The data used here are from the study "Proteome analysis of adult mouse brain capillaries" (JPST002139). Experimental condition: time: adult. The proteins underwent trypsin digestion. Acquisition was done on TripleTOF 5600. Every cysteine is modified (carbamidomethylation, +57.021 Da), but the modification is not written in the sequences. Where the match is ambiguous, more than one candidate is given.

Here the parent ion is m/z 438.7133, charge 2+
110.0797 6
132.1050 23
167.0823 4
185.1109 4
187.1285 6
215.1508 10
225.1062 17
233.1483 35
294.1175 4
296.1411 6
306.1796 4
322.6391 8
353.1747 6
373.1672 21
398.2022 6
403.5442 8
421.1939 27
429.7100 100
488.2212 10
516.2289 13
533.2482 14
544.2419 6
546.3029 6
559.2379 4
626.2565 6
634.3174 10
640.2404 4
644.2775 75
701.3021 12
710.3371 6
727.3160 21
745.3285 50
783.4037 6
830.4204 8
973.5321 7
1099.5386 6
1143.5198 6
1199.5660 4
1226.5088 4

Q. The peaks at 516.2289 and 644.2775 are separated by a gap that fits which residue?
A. The separation is 128.0486, consistent with glutamine (Q) at residue mass 128.0586.

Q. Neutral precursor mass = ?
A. 875.412 Da = 2 × (m/z − 1.00728).

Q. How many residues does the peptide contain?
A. 8 residues in total.

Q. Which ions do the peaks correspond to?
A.
233.1483 y2
296.1411 b3
516.2289 b5
644.2775 b6
322.6391 b6++
745.3285 b7
373.1672 b7++
634.3174 y6-H2O
626.2565 b6-H2O
727.3160 b7-H2O
429.7100 parent-H2O++

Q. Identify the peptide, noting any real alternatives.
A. SHAGYQTI
Confidence in the match: probable

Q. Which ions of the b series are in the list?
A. b3, b5, b6 and b7.

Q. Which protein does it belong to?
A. Lysosome-associated membrane glycoprotein 1 (Lamp1, P11438), residues 399 to 406.

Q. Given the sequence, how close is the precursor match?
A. Taking 438.7141 as the calculated m/z, the error equals -1.9 ppm.

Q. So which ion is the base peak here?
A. That peak, m/z 429.7100, is parent-H2O++: the whole peptide after loss of water.